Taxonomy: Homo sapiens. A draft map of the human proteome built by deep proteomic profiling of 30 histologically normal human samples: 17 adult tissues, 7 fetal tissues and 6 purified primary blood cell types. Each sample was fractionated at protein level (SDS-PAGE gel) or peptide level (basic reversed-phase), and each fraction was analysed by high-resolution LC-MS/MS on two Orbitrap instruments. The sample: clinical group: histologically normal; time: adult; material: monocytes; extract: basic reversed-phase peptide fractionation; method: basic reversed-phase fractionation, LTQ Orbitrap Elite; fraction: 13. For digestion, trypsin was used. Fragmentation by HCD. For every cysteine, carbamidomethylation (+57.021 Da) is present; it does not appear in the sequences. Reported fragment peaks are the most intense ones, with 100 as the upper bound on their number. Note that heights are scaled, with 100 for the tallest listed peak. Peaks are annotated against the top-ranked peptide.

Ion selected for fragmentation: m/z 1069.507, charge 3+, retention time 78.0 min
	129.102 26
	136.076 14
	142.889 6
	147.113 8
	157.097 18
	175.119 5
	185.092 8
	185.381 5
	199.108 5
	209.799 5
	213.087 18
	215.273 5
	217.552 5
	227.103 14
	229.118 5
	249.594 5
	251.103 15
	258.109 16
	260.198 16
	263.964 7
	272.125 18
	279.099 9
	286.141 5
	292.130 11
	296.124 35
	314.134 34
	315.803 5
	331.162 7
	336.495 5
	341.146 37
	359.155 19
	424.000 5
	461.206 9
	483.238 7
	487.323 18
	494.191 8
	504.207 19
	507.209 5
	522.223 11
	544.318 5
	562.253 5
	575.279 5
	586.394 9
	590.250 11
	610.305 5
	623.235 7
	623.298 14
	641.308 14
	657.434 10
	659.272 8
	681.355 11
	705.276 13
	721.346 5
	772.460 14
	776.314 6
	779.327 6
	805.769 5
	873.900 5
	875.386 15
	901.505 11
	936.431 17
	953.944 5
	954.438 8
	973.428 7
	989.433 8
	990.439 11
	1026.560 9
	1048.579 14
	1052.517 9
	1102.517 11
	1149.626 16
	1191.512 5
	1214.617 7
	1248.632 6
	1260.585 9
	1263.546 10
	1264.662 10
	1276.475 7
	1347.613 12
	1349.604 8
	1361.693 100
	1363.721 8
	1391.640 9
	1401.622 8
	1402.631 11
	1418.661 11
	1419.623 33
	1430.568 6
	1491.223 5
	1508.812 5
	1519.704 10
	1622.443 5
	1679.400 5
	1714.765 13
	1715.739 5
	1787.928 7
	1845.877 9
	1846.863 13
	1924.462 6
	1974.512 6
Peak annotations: 147.113 is y1; 260.198 is y2; 487.323 is y4; 586.394 is y5; 657.434 is y6; 772.460 is y7; 901.505 is y8; 1048.579 is y9; 1149.626 is y10; 1264.662 is y11; 1361.693 is y12; 681.355 is y12^2; 1787.928 is y16; 1214.617 is y22^2; 157.097 is b1; 272.125 is b2; 359.155 is b3; 522.223 is b4; 779.327 is b6; 1419.623 is b12; 341.146 is b3-H2O; 504.207 is b4-H2O; 1401.622 is b12-H2O; 1714.765 is b15-H2O; 1715.739 is b15-NH3; 129.102 is a1; 331.162 is a3; 185.092 is internal PD-CO; 199.108 is internal EP-CO; 213.087 is internal PD; 227.103 is internal EP; 251.103 is internal SY; 258.109 is internal QE; 286.141 is internal DAV; 292.130 is internal YQ; 296.124 is internal PES-H2O; 314.134 is internal PES; 461.206 is internal PDTF; 483.238 is internal PFTH; 494.191 is internal DSYQ; 590.250 is internal PDTFE; 641.308 is internal PFTHSA; 705.276 is internal PDTFED; 136.076 is imm Y; 1402.631 is b12-H2O 13C
Peptide candidates: {"(+43.01)-IDSYQEPFTHSAPESIPDTFEDAVNILK": 0.99}
Elemental formula: C143H212N34O50
Intensity explained: 64%
Cleavages seen: 17 of 27
Taxon: Homo sapiens
Order not shown by the fragments: Q5-E6, P7-A12, P13-I16, N25-I26